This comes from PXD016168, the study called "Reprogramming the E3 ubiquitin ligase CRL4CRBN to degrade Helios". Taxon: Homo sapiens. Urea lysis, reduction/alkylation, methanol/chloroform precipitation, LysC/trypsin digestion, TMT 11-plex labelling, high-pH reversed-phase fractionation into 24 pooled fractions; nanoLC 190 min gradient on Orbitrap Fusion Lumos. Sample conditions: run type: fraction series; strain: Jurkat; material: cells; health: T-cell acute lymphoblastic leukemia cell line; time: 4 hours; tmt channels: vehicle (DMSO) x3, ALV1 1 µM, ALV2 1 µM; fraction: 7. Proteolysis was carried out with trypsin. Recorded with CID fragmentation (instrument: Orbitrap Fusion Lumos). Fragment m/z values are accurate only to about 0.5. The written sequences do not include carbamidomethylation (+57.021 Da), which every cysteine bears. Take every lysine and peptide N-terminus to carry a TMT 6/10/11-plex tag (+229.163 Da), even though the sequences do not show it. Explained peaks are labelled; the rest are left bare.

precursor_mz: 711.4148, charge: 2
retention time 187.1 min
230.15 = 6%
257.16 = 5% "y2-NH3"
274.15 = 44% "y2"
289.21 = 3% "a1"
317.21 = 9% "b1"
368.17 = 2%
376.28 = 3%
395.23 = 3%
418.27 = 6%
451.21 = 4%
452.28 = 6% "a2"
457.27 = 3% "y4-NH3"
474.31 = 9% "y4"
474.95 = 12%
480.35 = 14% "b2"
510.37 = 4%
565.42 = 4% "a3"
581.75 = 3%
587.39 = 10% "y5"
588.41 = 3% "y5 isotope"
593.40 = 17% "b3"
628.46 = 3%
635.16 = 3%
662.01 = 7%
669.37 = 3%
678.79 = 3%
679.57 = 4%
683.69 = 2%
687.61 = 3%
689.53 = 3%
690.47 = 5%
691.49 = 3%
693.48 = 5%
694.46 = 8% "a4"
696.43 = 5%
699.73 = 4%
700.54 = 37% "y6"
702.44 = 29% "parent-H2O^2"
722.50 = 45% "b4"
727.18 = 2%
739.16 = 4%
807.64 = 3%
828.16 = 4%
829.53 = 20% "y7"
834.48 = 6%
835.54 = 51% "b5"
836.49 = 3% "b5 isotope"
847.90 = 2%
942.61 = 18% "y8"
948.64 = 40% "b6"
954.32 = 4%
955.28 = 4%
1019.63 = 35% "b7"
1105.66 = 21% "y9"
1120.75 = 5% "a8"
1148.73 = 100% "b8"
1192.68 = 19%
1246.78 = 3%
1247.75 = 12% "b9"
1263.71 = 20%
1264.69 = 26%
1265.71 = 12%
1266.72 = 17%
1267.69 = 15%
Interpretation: SYLEILAEVR
Probability: 99%
Could also be: none close
Elemental formula: C62[13C]4H109N14[15N]O19 | Precursor error: +1.5 ppm | Share of listed intensity explained: 70% | Bond coverage: 9 of 9 | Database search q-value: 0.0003 | From protein: U11/U12 small nuclear ribonucleoprotein 48 kDa protein (SNRNP48, Q6IEG0) | Taxon: Homo sapiens | Measured neutral mass: 1420.815 Da